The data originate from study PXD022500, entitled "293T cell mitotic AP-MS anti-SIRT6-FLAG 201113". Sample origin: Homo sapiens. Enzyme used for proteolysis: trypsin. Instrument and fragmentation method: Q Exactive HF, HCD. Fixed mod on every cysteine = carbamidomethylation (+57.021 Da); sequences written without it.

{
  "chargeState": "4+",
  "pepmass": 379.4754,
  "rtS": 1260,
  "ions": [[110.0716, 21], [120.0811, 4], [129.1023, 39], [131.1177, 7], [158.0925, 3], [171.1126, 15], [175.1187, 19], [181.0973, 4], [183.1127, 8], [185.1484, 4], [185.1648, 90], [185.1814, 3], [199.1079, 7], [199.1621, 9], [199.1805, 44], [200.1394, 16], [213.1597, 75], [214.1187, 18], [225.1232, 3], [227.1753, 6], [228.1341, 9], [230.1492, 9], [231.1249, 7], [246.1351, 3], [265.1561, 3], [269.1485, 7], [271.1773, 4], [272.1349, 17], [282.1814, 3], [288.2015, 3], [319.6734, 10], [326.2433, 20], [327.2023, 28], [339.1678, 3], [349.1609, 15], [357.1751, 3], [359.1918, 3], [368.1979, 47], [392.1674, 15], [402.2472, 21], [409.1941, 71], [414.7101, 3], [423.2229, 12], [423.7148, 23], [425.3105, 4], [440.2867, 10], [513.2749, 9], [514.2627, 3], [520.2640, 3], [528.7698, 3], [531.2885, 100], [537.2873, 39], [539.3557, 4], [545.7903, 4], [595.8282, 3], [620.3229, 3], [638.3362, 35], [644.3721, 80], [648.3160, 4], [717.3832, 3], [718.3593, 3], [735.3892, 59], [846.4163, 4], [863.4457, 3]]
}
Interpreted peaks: 175.12 y1 | 272.13 y2 | 409.19 y3 | 537.29 y4 | 269.15 y4++ | 638.34 y5 | 319.67 y5++ | 735.39 y6 | 368.20 y6++ | 863.45 y7 | 545.79 y9++ | 213.16 b2 | 326.24 b3 | 425.31 b4 | 539.36 b5 | 158.09 y1-NH3 | 392.17 y3-NH3 | 520.26 y4-NH3 | 620.32 y5-H2O | 717.38 y6-H2O | 718.36 y6-NH3 | 359.19 y6-H2O++ | 846.42 y7-NH3 | 423.22 y7-H2O++ | 423.71 y7-NH3++ | 185.16 a2 | 171.11 internal PT-CO | 181.10 internal PT-H2O | 199.11 internal PT | 200.14 internal NL-CO | 214.12 internal VN | 228.13 internal NL | 230.15 internal TK | 327.20 internal IVN | 440.29 internal IVNL | 110.07 Imm-H
Peptide: LVIVNLQPTKHD[-18.0106]R (fairly high)
Theoretical neutral mass: 1513.8729 Da
Error: -0.3 ppm
Backbone bonds with an ion: 11 of 12
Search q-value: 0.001
Precursor neutral mass: 1513.872 Da
Residues whose order the peaks leave open: L1-V2